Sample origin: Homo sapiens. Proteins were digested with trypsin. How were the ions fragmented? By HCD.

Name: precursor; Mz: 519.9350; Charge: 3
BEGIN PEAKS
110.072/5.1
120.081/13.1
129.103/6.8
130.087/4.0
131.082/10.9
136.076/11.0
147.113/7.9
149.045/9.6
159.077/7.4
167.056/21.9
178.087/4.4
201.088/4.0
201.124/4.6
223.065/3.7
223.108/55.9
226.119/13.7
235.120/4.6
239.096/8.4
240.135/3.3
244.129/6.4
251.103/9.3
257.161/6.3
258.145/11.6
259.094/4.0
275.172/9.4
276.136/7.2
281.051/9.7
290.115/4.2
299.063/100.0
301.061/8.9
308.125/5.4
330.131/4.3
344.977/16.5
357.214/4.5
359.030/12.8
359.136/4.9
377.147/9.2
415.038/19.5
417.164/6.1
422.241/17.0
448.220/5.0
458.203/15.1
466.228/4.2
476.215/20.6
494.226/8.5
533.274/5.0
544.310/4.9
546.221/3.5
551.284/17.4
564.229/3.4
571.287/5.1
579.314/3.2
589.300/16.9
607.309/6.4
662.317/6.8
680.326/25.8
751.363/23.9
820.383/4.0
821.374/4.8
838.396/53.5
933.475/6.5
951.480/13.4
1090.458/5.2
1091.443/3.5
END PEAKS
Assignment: SYGSVLLSAEEFQK - 99%
Modifications: none; Theoretical neutral mass: 1556.7722 Da; Error: +7.0 ppm; Protein match: Two pore channel protein 2 (TPCN2, Q8NHX9); Species: Homo sapiens
Identified fragments:
m/z 120.081: F immonium
m/z 129.103: y1-H2O
m/z 130.087: y1-NH3
m/z 131.082: internal SA-CO
m/z 136.076: Y immonium
m/z 147.113: y1
m/z 159.077: internal SA
m/z 201.088: internal AE
m/z 201.124: internal LS
m/z 223.108: a2
m/z 226.119: internal GSV-H2O
m/z 244.129: internal GSV
m/z 251.103: b2
m/z 257.161: y2-H2O
m/z 258.145: y2-NH3
m/z 259.094: internal EE
m/z 275.172: y2
m/z 276.136: internal FQ
m/z 290.115: b3-H2O
m/z 308.125: b3
m/z 330.131: internal AEE
m/z 357.214: internal GSVL
m/z 377.147: b4-H2O
m/z 417.164: internal SAEE
m/z 422.241: y3
m/z 466.228: a5
m/z 476.215: b5-H2O
m/z 494.226: b5
m/z 533.274: y4-H2O
m/z 551.284: y4
m/z 579.314: a6
m/z 589.300: b6-H2O
m/z 607.309: b6
m/z 662.317: y5-H2O
m/z 680.326: y5
m/z 751.363: y6
m/z 820.383: y7-H2O
m/z 821.374: y7-NH3
m/z 838.396: y7
m/z 933.475: y8-H2O
m/z 951.480: y8